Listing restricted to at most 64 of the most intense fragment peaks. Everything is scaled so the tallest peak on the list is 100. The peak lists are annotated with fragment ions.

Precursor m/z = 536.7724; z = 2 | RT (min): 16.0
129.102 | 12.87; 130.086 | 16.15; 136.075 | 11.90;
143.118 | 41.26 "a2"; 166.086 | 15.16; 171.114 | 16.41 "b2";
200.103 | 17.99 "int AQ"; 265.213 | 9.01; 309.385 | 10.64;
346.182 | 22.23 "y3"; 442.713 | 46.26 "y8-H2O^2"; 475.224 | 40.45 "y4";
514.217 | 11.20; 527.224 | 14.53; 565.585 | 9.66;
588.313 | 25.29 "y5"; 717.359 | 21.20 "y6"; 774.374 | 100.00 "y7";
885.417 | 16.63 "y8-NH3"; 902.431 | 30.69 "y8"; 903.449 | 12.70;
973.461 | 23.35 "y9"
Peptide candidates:
* VAQGELENGR (0.99)
Elemental formula: C43H73N15O17
Precursor error: -0.6 ppm
Share of listed intensity explained: 76%
Protein's organism: Escherichia coli

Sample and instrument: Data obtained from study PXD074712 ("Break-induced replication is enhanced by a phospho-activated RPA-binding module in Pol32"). Species in the dataset: Escherichia coli and Saccharomyces cerevisiae. Conditions of this sample: material: recombinant Trx-Pol32 RBM (aa 248-264) fusion protein expressed in E. coli; treatment: in vitro kinase reaction with TAP-tagged Cdc7. Peptides were generated by digestion with trypsin. Precursors were fragmented using HCD; instrument: Orbitrap Exploris 480.